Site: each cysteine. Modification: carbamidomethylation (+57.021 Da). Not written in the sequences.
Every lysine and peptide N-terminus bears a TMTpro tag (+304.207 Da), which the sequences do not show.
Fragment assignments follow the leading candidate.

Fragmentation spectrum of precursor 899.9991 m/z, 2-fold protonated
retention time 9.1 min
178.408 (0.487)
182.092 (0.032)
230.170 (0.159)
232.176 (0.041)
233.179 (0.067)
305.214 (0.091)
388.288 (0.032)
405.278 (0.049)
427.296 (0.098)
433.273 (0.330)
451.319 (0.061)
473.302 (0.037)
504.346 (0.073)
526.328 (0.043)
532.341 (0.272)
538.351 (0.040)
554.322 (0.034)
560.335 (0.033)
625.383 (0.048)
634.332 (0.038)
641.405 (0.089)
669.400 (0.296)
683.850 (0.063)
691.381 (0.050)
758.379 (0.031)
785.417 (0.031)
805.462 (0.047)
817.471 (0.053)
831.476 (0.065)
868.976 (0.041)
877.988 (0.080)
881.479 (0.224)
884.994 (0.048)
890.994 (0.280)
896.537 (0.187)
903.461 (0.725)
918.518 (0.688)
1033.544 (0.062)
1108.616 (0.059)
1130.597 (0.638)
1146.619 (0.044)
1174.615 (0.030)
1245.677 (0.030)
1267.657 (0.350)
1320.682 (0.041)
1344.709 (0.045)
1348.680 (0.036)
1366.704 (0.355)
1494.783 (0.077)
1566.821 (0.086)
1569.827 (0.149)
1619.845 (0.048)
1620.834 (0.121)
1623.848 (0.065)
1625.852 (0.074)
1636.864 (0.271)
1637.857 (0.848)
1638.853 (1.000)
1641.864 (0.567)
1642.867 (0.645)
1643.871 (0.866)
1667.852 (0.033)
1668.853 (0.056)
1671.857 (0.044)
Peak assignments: y1 = 451.319 | y2 = 538.351 | y3 = 625.383 | y6 = 896.537 | y7 = 1033.544 | y8 = 1130.597 | y9 = 1267.657 | y9^2 = 634.332 | b1 = 433.273 | b2 = 532.341 | b3 = 669.400 | b5 = 903.461 | b8 = 1174.615 | b10 = 1348.680 | a1 = 405.278 | a2 = 504.346 | a3 = 641.405 | a8 = 1146.619 | a10 = 1320.682 | p-H2O^2 = 890.994 | tag ion = 305.214
First choice: QVHPDTGISSK plus a sodium ion in place of a proton (+21.982 Da), site not determined - 90%

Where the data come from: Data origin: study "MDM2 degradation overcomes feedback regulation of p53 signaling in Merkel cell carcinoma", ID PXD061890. The origin of the sample is Homo sapiens. Proteolytic enzyme: trypsin. Instrument: Orbitrap Fusion Lumos (fragmentation by HCD).